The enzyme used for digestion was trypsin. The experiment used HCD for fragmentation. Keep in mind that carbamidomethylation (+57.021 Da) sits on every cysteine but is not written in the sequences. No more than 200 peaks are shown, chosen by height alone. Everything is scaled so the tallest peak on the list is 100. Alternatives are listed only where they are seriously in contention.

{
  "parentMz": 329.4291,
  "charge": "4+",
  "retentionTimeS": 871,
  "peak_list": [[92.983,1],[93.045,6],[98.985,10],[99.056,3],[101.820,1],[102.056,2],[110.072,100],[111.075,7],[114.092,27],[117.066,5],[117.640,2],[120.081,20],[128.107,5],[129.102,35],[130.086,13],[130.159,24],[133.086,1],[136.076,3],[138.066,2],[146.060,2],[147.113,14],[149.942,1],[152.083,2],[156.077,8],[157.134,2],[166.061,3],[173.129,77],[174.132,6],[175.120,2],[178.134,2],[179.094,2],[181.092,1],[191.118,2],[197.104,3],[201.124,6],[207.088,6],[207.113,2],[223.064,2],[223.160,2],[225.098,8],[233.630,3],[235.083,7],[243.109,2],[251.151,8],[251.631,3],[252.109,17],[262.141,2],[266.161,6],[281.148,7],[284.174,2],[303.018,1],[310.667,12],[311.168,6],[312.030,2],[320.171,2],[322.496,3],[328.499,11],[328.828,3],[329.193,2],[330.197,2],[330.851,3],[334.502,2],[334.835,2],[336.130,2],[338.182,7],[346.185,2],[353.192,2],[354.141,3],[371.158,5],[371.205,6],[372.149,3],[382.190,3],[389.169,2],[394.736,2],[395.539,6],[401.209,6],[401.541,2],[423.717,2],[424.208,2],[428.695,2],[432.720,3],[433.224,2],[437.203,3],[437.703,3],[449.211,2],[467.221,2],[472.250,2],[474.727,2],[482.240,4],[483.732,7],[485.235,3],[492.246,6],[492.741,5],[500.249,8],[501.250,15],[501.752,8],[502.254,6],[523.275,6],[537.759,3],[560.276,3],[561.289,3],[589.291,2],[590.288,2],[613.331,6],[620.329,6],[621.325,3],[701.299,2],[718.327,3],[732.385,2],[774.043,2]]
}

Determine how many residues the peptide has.
Its length is 11 residues.

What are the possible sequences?
#1 ISLHNHLESHK (99%)

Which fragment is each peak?
147.113 [y(1)], 284.174 [y(2)], 371.205 [y(3)], 500.249 [y(4)], 613.331 [y(5)], 432.720 [y(7)^2], 501.250 [y(8)^2], 334.502 [y(8)^3], 401.209 [y(10)^3], 201.124 [b(2)], 129.102 [y(1)-H2O], 130.086 [y(1)-NH3], 266.161 [y(2)-H2O], 353.192 [y(3)-H2O], 482.240 [y(4)-H2O], 732.385 [y(6)-H2O], 423.717 [y(7)-H2O^2], 424.208 [y(7)-NH3^2], 492.246 [y(8)-H2O^2], 492.741 [y(8)-NH3^2], 173.129 [a(2)], 197.104 [int(SH-CO)], 207.088 [int(SH-H2O)], 225.098 [int(SH)], 251.151 [int(LH)], 252.109 [int(HN)], 320.171 [int(SLH-H2O)], 336.130 [int(ESH-H2O)], 338.182 [int(SLH)], 354.141 [int(ESH)], 389.169 [int(HNH)], 502.254 [int(LHNH)], 102.056 [immonium E], 110.072 [immonium H], 111.075 [immonium H M+1], 174.132 [a(2) M+1], 401.541 [y(10)^3 M+1], 433.224 [y(7)^2 M+1], 501.752 [y(8)^2 M+1]

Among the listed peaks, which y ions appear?
y1, y2, y3, y4, y5, y7, y8 and y10.

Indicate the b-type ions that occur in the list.
b2.